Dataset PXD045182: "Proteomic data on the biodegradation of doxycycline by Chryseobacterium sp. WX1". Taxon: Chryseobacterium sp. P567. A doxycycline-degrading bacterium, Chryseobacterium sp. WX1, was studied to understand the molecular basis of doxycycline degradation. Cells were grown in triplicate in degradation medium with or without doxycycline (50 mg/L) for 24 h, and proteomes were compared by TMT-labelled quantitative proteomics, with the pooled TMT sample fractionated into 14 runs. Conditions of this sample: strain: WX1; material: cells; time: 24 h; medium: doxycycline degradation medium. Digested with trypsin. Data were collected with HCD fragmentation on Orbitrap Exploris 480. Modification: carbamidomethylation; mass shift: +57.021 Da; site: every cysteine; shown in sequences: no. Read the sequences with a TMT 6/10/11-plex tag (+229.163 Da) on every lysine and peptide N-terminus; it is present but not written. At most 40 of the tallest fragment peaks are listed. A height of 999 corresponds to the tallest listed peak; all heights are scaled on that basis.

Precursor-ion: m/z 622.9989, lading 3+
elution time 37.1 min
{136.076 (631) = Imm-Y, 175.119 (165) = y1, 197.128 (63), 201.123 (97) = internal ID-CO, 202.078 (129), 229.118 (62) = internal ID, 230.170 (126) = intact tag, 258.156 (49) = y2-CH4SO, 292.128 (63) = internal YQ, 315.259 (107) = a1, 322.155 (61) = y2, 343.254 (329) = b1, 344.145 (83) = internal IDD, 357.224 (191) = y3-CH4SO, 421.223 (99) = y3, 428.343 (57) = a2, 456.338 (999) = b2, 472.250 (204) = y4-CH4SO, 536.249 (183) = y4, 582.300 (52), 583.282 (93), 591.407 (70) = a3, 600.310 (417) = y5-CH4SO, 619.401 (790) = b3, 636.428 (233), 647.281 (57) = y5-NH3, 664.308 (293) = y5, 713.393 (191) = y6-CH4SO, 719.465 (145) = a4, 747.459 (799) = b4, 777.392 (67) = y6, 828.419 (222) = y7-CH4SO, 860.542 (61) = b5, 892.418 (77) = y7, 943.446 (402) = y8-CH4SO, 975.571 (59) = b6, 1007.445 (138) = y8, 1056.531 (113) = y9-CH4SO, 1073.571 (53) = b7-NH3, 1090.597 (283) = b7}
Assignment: IIYQIDDIQDVM(ox)R
Probability: 99%
Other possibilities: none found
Matched intensity: 93%; Bonds covered: 12 of 12; Neutral mass: 1865.975 Da; Order taken from the database: none